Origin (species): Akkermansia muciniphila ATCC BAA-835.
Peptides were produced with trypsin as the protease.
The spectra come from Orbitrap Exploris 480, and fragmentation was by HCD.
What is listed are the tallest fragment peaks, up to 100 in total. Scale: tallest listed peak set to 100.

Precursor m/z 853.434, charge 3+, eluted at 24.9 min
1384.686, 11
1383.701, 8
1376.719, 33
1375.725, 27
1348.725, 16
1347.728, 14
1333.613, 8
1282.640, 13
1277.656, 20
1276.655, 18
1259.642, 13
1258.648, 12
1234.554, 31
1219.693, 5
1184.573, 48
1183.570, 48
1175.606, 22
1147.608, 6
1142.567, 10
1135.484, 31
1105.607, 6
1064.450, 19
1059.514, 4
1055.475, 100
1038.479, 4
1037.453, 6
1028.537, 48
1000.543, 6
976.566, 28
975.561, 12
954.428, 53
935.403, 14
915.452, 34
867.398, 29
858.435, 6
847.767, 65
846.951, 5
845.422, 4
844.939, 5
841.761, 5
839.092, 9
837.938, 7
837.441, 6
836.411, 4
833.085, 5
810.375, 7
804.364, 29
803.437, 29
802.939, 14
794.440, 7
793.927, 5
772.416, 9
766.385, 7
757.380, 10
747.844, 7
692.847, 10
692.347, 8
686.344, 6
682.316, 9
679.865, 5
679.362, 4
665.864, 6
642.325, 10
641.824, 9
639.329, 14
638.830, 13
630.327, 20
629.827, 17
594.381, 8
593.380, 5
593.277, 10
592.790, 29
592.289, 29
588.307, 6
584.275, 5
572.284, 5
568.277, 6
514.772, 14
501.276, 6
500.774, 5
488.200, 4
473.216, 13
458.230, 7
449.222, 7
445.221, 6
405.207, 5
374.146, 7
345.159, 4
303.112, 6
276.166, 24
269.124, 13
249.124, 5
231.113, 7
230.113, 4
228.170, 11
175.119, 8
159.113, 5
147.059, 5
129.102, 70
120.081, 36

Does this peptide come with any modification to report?
None to report.

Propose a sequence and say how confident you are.
SVVRDEATGLFTVKTSGQNYETR
Estimated confidence: confident

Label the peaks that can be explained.
120.081 imm. F, 159.113 a2, 175.119 y1, 228.170 internal VK, 230.113 internal ATG, 231.113 internal FT-H2O, 249.124 internal FT, 276.166 y2, 405.207 y3, 449.222 b9-H2O²⁺, 458.230 b9²⁺, 514.772 b10²⁺, 568.277 y4, 588.307 b11²⁺, 592.289 y10²⁺, 592.790 y10²⁺ isotope, 629.827 b12-H2O²⁺, 630.327 b12-H2O²⁺ isotope, 638.830 b12²⁺, 639.329 b12²⁺ isotope, 641.824 y11²⁺, 642.325 y11²⁺ isotope, 679.362 b13-H2O²⁺, 679.865 b13-H2O²⁺ isotope, 682.316 y5, 686.344 b6, 692.347 y12²⁺, 692.847 y12²⁺ isotope, 757.380 b7, 793.927 b15-H2O²⁺, 802.939 b15²⁺, 810.375 y6, 837.441 b16-H2O²⁺, 837.938 b16-NH3²⁺, 858.435 b8, 867.398 y7, 915.452 b9, 954.428 y8, 1000.543 a10, 1028.537 b10, 1055.475 y9, 1147.608 a11, 1175.606 b11, 1183.570 y10, 1184.573 y10 isotope, 1258.648 b12-H2O, 1259.642 b12-H2O isotope, 1276.655 b12, 1277.656 b12 isotope, 1282.640 y11, 1347.728 a13, 1348.725 a13 isotope, 1375.725 b13, 1376.719 b13 isotope

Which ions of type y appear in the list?
y1, y2, y3, y4, y5, y6, y7, y8, y9, y10, y11 and y12.

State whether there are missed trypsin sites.
The count is 2, after R4 and K14.

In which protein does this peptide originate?
Thioredoxin reductase (Amuc_1269, B2URK9), residues 83 to 105.

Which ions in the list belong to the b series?
b6, b7, b8, b9, b10, b11, b12, b13 and b15.